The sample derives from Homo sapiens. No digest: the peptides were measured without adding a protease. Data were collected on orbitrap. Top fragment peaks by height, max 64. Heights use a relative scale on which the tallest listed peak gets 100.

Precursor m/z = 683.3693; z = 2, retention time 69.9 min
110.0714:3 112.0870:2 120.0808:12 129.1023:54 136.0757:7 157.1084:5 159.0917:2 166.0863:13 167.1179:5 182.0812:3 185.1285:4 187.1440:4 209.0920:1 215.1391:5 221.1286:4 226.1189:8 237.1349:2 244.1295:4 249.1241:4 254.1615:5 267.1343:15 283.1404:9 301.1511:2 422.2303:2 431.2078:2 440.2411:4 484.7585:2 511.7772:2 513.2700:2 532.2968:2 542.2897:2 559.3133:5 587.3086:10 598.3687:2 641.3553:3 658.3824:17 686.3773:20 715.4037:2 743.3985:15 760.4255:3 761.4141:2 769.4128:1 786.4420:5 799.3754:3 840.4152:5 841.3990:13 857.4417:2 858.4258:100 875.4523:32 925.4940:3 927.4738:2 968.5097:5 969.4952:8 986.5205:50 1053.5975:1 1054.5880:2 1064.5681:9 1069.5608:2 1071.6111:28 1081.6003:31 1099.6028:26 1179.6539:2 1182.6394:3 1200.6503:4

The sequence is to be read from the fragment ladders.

The precursor's neutral mass is 1364.724 Da, given m/z 683.3693 and charge 2+.

Reading the b ions from the N-terminus, with a proton (1.007) as the start:
b2 254.1615: +253.1542 = possibly P + R
b3 440.2411: +186.0796 = W
b4 587.3086: +147.0675 = F
b5 686.3773: +99.0687 = V
b6 743.3985: +57.0212 = G
b7 858.4258: +115.0273 = D
b8 986.5205: +128.0947 = K
b9 1099.6028: +113.0823 = L/I
b10 1200.6503: +101.0475 = T
Last b ion to whole peptide (MH+, less water): 147.07 = F

These singly charged ions give only part of the sequence: [253.1542]WFVGDKLTF. Any L could be I.

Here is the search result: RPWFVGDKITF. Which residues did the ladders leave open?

253.1542: RP, 253.154 by calculation
Calculated mass 1364.724 Da; observed 1364.724 Da.

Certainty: 99%
Peak annotations: 112.0870: imm. R-NH3, 120.0808: imm. F, 159.0917: imm. W, 166.0863: y1+, 187.1440: int(IT-CO), 215.1391: int(IT), 237.1349: b2-NH3+, 244.1295: int(DK), 249.1241: y2-H2O+, 254.1615: b2+, 267.1343: y2+, 301.1511: int(GDK), 422.2303: b3-H2O+, 431.2078: int(PWF), 440.2411: b3+, 484.7585: b8-H2O++, 559.3133: a4+, 587.3086: b4+, 658.3824: a5+, 686.3773: b5+, 715.4037: a6+, 743.3985: b6+, 761.4141: y7-H2O+, 840.4152: b7-H2O+, 841.3990: b7-NH3+, 858.4258: b7+, 968.5097: b8-H2O+, 969.4952: b8-NH3+, 986.5205: b8+, 1071.6111: a9+, 1081.6003: b9-H2O+, 1099.6028: b9+, 1182.6394: b10-H2O+, 1200.6503: b10+